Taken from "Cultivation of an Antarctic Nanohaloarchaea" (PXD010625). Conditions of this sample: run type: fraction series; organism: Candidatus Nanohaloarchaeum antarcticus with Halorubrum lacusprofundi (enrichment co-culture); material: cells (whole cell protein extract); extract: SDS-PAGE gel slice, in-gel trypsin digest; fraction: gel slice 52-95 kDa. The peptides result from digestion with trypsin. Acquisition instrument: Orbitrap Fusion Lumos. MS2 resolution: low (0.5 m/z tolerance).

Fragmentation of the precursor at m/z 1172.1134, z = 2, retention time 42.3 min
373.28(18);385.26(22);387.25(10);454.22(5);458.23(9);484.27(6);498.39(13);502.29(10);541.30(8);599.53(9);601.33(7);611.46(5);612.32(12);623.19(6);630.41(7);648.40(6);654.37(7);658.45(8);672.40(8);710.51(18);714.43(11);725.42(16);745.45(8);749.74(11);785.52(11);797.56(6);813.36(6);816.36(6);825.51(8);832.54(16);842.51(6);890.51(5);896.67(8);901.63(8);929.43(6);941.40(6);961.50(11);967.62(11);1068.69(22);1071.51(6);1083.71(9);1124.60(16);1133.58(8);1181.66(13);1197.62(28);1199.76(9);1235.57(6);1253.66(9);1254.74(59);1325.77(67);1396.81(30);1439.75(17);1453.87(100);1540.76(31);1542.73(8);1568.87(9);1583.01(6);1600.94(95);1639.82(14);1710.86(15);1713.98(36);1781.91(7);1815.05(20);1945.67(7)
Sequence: AAEADATLFGAAGETAADVILPLR [almost certain]
Elemental formula: C103H167N27O35
Precursor mass error: +0.2 ppm
Share of listed intensity explained: 62%
Backbone bonds with an ion: 17 of 23
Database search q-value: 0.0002
Measured neutral mass: 2342.212 Da
Order not fixed by the main ion series: A1-D5, P22-R24
Assignments: y15 1453.87; y16 1600.94; y13 1325.77; y12 1254.74; y17 1713.98; y14 1396.81; y11 1197.62; y10 1068.69; y3 385.26; y18 1815.05; y6 710.51; b8-18 725.42; y4 498.39; b7-18 612.32; y9 967.62; b5 458.23; y8 896.67; y7 825.51; y13-18^2+ 654.37; b7 630.41; b10-18 929.43; b12-18 1071.51; y16-18 1583.01; y5 611.46; b9 890.51